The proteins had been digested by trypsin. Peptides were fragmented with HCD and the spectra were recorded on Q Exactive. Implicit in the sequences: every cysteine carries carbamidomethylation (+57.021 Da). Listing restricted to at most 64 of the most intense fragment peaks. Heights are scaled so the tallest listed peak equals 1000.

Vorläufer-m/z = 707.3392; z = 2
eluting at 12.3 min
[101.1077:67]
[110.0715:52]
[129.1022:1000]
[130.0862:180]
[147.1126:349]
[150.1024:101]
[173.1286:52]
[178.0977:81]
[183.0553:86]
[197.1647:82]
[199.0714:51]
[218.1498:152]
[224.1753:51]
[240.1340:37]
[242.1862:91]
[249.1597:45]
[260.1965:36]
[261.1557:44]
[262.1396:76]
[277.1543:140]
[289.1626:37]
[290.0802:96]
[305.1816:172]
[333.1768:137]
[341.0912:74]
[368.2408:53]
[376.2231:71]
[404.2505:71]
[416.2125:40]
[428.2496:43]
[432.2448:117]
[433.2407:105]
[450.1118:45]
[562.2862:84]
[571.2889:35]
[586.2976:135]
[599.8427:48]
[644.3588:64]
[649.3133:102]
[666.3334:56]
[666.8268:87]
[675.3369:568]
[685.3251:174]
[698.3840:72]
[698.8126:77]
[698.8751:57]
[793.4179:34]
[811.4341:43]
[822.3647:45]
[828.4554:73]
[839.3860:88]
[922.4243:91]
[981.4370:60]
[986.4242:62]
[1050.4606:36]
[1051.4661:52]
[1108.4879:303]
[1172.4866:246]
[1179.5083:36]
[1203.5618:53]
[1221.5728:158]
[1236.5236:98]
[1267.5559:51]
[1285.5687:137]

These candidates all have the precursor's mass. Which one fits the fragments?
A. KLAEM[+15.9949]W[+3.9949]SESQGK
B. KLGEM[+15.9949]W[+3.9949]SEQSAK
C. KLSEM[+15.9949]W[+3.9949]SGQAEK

B

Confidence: 0.90
Peak identities: 101.1077 [a1] | 129.1022 [y1-H2O] | 130.0862 [y1-NH3] | 147.1126 [y1] | 218.1498 [y2] | 224.1753 [b2-H2O] | 242.1862 [b2] | 305.1816 [y3] | 416.2125 [y4-NH3] | 428.2496 [b4] | 433.2407 [y4] | 562.2862 [y5] | 649.3133 [y6] | 675.3369 [parent-CH4SO++] | 822.3647 [y7-NH3] | 839.3860 [y7] | 922.4243 [y8-CH4SO] | 981.4370 [b8] | 986.4242 [y8] | 1051.4661 [y9-CH4SO] | 1108.4879 [y10-CH4SO] | 1172.4866 [y10] | 1179.5083 [b10-NH3] | 1203.5618 [b11-CH4SO] | 1221.5728 [y11-CH4SO] | 1267.5559 [b11] | 1285.5687 [y11]